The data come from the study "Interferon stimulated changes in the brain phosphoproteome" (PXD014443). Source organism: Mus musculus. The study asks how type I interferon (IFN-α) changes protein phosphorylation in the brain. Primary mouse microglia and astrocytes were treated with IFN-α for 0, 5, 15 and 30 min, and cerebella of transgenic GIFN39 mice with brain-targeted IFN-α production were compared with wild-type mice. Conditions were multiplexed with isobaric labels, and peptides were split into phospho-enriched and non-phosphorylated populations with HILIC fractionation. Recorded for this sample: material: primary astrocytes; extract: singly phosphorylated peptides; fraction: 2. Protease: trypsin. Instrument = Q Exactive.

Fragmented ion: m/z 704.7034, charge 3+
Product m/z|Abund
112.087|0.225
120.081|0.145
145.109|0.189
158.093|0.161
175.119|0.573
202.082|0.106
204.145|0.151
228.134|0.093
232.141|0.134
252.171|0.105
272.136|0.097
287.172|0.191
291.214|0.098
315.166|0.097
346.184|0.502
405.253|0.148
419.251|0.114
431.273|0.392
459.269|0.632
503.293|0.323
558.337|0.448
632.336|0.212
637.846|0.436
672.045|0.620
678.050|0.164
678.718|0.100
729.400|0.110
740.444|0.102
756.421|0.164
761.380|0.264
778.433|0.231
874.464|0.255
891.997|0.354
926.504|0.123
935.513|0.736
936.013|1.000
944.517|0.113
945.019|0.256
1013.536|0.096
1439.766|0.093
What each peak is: 112.087 [Imm-R-17], 120.081 [Imm-F], 145.109 [cleaved tag], 158.093 [y1-17], 175.119 [y1], 204.145 [a1], 228.134 [internal GGI], 232.141 [b1], 272.136 [y2-17], 346.184 [b3], 431.273 [a4], 459.269 [b4], 503.293 [y4], 558.337 [b5], 632.336 [y5], 637.846 [y10^2], 672.045 [parent-98^3], 740.444 [b7-98], 756.421 [b13-98^2], 761.380 [y6], 778.433 [y13-98^2], 874.464 [y7], 891.997 [y16-98^2], 1013.536 [y8-17]
Top candidate: [+144.1021]-SGGIVIS[+79.9663]PFRLEELTNR (very high)
PTMs: an iTRAQ 4-plex tag on the N-terminus and phosphorylation on S7 | Chemical formula: C87[13C]3H151N25[15N]O30P | Monoisotopic mass: 2111.0898 Da | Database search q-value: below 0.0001 | Taxon: Mus musculus | Order not fixed by the main ion series: I6-S7, P8-R10, L14-N16